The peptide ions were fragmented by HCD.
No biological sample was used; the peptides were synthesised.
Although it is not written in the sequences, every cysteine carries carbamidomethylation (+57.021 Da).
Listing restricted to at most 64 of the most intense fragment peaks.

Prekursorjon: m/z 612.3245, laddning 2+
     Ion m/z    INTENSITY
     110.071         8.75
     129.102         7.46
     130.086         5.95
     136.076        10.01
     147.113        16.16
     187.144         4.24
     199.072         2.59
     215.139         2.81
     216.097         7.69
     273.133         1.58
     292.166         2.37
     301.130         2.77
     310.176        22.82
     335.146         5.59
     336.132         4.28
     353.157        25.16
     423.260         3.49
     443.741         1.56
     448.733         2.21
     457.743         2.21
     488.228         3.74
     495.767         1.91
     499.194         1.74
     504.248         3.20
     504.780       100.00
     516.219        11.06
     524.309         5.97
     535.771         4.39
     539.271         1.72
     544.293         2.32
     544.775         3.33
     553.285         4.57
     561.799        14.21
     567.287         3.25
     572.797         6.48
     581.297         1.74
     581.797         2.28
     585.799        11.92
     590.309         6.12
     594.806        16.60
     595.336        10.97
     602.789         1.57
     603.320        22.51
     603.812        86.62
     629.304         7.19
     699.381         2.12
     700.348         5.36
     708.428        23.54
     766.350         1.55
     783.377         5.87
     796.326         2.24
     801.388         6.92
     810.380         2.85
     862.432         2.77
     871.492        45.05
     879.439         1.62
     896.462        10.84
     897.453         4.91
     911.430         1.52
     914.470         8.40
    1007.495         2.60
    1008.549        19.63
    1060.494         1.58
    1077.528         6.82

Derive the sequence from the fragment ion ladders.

For the precursor at m/z 612.3245 in charge state 2+, the neutral mass is 1222.634 Da.

The y series is read from the C-terminus and starts from water plus a proton (19.018):
y1 147.113: +128.095 = K
y2 310.176: +163.063 = Y
y3 423.260: +113.084 = L/I
y4 524.309: +101.049 = T
y6 708.428: +184.119 = maybe A + L/I; order not shown
y7 871.492: +163.064 = Y
y8 1008.549: +137.057 = H
How far from the last y ion to MH+? 215.09 = maybe N + T, or Q + S; order not shown

Series: b; read from: N-terminus; start: a proton (1.007):
b2 216.097: +215.090 = maybe N + T, or Q + S; order not shown
b3 353.157: +137.060 = H
b4 516.219: +163.062 = Y
b5 629.304: +113.085 = L/I
b7 801.388: +172.084 = maybe A + T; order not shown
b8 914.470: +113.082 = L/I
b9 1077.528: +163.058 = Y
(MH+ - H2O) less the final b ion: 128.10 = K

b 629.304 plus y 524.309 differs from the neutral mass plus two protons by 71.04 = A

So far the sequence reads (215.090 Da)HYLATLYK, with masses in place of the unread parts. Read L as L or I.

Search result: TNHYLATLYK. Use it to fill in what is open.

TN accounts for the 215.090 gap (calc. 215.091).
Calculated mass 1222.635 Da; observed 1222.634 Da.

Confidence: confident
Peak labels: 110.071 is immonium H, 129.102 is y1-H2O+, 130.086 is y1-NH3+, 136.076 is immonium Y, 147.113 is y1+, 187.144 is internal TL-CO, 199.072 is b2-NH3+, 215.139 is internal TL, 216.097 is b2+, 273.133 is internal HY-CO, 292.166 is y2-H2O+, 301.130 is internal HY, 310.176 is y2+, 335.146 is b3-H2O+, 336.132 is b3-NH3+, 353.157 is b3+, 423.260 is y3+, 448.733 is b8-H2O++, 457.743 is b8++, 488.228 is a4+, 499.194 is b4-NH3+, 504.780 is y8++, 516.219 is b4+, 524.309 is y4+, 539.271 is b9++, 553.285 is y9-NH3++, 561.799 is y9++, 603.320 is precursor-H2O++, 603.812 is precursor-NH3++, 629.304 is b5+, 708.428 is y6+, 783.377 is b7-H2O+, 801.388 is b7+, 871.492 is y7+, 896.462 is b8-H2O+, 897.453 is b8-NH3+, 914.470 is b8+, 1008.549 is y8+, 1077.528 is b9+